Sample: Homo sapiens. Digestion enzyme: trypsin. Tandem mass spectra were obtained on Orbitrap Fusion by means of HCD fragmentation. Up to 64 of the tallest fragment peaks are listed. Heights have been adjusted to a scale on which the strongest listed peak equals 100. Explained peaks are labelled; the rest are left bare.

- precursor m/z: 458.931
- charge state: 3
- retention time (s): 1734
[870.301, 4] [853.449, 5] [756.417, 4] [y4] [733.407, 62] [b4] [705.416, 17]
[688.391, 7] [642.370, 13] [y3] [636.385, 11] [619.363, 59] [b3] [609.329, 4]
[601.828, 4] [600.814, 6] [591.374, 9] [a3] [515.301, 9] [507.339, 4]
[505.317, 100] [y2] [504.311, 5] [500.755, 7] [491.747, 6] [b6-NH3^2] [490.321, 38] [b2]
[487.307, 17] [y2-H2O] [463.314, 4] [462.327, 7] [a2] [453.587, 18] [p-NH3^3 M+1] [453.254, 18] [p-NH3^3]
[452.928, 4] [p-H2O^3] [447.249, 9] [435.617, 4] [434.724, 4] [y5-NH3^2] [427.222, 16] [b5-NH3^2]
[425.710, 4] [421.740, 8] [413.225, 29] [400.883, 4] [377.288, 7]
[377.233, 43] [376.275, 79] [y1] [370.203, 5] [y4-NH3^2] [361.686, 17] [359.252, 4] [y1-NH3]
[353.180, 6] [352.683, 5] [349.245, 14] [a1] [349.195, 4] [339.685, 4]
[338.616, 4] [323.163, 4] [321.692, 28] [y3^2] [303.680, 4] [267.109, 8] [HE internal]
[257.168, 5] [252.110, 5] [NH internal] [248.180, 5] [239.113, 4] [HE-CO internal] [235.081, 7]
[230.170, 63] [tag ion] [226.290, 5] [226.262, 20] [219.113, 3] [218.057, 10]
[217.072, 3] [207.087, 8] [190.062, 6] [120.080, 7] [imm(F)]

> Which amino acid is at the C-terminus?
Lysine, i.e. K.

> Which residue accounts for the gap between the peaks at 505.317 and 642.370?
The distance between the peaks is 137.053, which fits the residue mass of histidine (H), 137.059.

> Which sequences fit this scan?
(tmt)-FLENHEK(tmt) (confident)

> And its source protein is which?
Pre-mRNA-processing factor 40 homolog A (PRPF40A, O75400), residues 470 to 476.

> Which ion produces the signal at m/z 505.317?
That peak, m/z 505.317, is y2: the last 2 residues (EK), charge 1+.